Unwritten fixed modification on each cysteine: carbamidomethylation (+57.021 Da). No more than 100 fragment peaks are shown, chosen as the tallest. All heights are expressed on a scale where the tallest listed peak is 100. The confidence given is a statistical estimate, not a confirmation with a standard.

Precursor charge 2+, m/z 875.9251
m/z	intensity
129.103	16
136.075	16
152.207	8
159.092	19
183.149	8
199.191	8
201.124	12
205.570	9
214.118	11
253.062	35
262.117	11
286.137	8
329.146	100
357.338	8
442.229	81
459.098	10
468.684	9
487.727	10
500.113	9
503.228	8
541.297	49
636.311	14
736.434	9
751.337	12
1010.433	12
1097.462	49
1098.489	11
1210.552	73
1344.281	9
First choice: [Carbamyl]-AVDLVLSCVDNFEAR
Conf.: fairly confident, 90%
PTMs: carbamylation on the N-terminus; Precursor mass error: +0.0 ppm; Matched intensity: 67%; Bond coverage: 8 of 14; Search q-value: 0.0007; Species: Nematostella vectensis; Precursor neutral mass: 1749.836 Da
Identified fragments: 201.124: int LS, 214.118: b_2, 262.117: int NF, 329.146: b_3, 442.229: b_4, 541.297: b_5, 636.311: y_5, 751.337: y_6, 1010.433: y_8, 1097.462: y_9, 1210.552: y_10

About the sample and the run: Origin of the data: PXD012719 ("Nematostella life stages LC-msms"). The biological source of the sample is Nematostella vectensis. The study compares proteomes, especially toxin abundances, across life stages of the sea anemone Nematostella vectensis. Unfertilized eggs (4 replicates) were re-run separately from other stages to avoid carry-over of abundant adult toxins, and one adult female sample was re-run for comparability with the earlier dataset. Digest: trypsin. Data acquired on Q Exactive. Fragment m/z values are singly charged equivalents where a charge could be assigned, and as recorded otherwise.